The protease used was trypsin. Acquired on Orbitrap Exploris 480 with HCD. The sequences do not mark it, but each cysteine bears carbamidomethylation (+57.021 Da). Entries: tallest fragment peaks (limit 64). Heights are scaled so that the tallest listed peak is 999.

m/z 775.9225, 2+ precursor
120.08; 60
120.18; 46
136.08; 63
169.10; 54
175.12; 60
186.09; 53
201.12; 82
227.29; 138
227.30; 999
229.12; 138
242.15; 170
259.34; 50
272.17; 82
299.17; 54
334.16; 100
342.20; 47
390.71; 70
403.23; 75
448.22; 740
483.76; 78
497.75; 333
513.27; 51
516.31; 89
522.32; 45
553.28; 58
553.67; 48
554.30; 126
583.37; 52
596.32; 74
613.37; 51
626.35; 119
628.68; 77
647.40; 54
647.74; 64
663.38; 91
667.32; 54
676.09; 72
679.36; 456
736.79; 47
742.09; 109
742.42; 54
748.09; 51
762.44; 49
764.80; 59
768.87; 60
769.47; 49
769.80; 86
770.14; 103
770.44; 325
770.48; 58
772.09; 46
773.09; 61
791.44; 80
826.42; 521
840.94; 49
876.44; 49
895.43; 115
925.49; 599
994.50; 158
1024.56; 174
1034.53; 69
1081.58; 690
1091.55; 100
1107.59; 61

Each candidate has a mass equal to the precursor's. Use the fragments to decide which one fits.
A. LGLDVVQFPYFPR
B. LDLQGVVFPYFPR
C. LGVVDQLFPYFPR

Option: B; peptide: LDLQGVVFPYFPR. Match counts for b and y ions: 4 for A, 10 for B and 4 for C.

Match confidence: confident
Matched peaks:
* 120.08 = immonium F
* 136.08 = immonium Y
* 175.12 = y1
* 201.12 = a2
* 229.12 = b2
* 272.17 = y2
* 299.17 = internal LQG
* 342.20 = b3
* 626.35 = b6
* 679.36 = y5
* 826.42 = y6
* 925.49 = y7
* 1024.56 = y8
* 1081.58 = y9